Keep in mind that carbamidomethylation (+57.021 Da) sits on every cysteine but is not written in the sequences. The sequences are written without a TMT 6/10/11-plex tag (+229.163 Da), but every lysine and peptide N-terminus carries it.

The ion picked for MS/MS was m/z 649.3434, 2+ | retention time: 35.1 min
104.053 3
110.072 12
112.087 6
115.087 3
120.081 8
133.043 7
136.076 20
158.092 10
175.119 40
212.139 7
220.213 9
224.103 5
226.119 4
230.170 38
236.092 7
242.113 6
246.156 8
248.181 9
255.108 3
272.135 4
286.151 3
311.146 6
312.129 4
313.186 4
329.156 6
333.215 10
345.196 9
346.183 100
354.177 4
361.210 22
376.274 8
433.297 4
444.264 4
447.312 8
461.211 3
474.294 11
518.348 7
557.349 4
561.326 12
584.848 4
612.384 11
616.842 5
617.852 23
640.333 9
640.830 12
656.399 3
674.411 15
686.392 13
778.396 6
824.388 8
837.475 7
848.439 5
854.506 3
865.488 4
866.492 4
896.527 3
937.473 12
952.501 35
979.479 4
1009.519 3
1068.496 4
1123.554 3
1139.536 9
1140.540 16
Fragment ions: y_3 346.183; y_1 175.119; cleaved tag 230.170; b_6 952.501; b_1 361.210; imm. Y 136.076; b_4 674.411; parent-NH3²⁺ 640.830; b_3 561.326; y_8 937.473; b_2 474.294; y_1-NH3 158.092; a_1 333.215; parent-H2O²⁺ 640.333; y_7 824.388; b_5 837.475; y_3-NH3 329.156; imm. R-NH3 112.087; y_2-NH3 272.135; imm. M 104.053; b_7 1009.519; b_4-H2O 656.399; y_4 461.211
Peptide call: MLSLYDGNR
Match probability: 99%
Error: +1.8 ppm | Explained intensity: 59% | Measured neutral mass: 1296.672 Da

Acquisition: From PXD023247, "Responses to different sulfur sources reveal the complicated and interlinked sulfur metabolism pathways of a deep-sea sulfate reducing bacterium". The specimen is from Oceanidesulfovibrio marinus. Digest: trypsin. Which instrument and fragmentation? Q Exactive Plus and HCD.